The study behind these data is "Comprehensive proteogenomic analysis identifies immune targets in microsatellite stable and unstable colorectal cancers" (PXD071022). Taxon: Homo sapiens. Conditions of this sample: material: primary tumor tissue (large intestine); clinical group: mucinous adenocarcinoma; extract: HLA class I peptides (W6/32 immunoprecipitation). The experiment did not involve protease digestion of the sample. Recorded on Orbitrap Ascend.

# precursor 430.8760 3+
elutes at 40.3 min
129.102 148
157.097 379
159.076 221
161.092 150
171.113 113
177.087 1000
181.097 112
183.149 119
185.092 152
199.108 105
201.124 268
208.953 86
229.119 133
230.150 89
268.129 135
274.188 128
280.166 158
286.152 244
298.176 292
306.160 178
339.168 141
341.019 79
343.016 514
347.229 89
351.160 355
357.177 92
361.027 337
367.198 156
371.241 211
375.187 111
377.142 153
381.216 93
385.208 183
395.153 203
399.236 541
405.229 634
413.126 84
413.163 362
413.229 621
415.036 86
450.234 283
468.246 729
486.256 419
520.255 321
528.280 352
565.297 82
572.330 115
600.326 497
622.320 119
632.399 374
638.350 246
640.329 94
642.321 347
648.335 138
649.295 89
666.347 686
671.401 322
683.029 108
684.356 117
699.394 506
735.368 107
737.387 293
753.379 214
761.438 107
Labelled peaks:
405.229 → y3
399.236 → b3
528.280 → b4
642.321 → b5
520.255 → y4
286.152 → b2
371.241 → a3
274.188 → y2
649.295 → y5
Assignment: REIENEDMRV [99%]
Molecular formula: C51H87N17O20S
Monoisotopic mass: 1289.6034 Da
Share of listed intensity explained: 18%
Backbone bonds with an ion: 7 of 9
Organism: Homo sapiens
Residues the ladder does not order: R1-E2, R9-V10